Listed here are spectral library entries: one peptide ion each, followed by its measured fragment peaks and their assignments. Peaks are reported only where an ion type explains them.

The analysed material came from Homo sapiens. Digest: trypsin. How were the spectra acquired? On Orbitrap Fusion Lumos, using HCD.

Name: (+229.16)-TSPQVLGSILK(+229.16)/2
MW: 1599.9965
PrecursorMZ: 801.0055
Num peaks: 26
226.118 9 PQ internal
230.170 100 cleaved tag
303.224 7 a(1)
325.187 8 PQV internal
331.218 25 b(1)
376.277 43 y(1)
390.258 8 a(2)
400.240 6 b(2)-H2O
418.250 27 b(2)
489.360 20 y(2)
602.448 7 y(3)
615.370 8 a(4)
643.362 24 b(4)
689.478 9 y(4)
714.441 12 a(5)
742.432 23 b(5)
746.501 29 y(5)
791.999 8 prec-H2O 2+
855.515 16 b(6)
859.585 25 y(6)
958.664 9 y(7)
999.572 18 b(8)
1112.640 11 b(9)
1183.767 22 y(9)
1225.740 8 b(10)
1270.804 8 y(10)
Reliability: almost certain, 99%